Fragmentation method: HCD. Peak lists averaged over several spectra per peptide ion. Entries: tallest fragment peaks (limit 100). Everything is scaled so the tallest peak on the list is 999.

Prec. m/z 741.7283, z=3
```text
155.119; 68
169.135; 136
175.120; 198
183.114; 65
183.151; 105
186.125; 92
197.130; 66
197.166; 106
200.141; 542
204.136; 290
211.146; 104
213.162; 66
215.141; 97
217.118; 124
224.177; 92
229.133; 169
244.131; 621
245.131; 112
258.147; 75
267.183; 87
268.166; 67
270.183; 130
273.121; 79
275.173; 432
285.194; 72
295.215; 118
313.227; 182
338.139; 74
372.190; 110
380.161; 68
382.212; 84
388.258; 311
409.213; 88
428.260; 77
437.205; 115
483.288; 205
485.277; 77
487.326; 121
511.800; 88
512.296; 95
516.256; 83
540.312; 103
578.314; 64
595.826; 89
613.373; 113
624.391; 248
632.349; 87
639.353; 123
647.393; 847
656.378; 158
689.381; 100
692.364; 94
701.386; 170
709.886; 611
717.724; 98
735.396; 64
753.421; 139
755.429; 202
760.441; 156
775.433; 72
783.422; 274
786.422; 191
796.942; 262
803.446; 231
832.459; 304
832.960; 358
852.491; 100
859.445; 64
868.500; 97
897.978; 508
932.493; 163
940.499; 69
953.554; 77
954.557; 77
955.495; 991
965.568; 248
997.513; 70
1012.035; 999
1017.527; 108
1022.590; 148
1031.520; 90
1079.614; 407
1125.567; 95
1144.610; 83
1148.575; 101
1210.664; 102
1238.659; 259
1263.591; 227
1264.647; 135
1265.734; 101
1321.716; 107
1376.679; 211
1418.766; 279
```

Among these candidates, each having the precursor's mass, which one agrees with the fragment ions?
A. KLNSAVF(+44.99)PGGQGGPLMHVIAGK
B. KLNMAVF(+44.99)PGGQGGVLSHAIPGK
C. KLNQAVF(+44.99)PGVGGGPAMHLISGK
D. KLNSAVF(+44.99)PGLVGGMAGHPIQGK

A, namely KLNSAVF(+44.99)PGGQGGPLMHVIAGK. Matched ions (b and y): 16 for A, 3 for B, 3 for C and 6 for D.

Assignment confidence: 99%
Assigned peaks: 186.13 y2-H2O; 204.14 y2; 224.18 b2-H2O; 258.15 y3-NH3; 268.17 GPL internal; 273.12 NSA internal; 275.17 y3; 372.19 NSAV internal; 388.26 y4; 483.29 y9(2+); 487.33 y5; 511.80 y10(2+); 512.30 y10(2+) M+1; 540.31 y11(2+); 578.31 PLMHV internal; 595.83 y12-NH3(2+); 613.37 b6; 624.39 y6; 709.89 y15(2+); 755.43 y7; 965.57 y9; 1022.59 y10; 1079.61 y11; 1321.72 y14; 1418.77 y15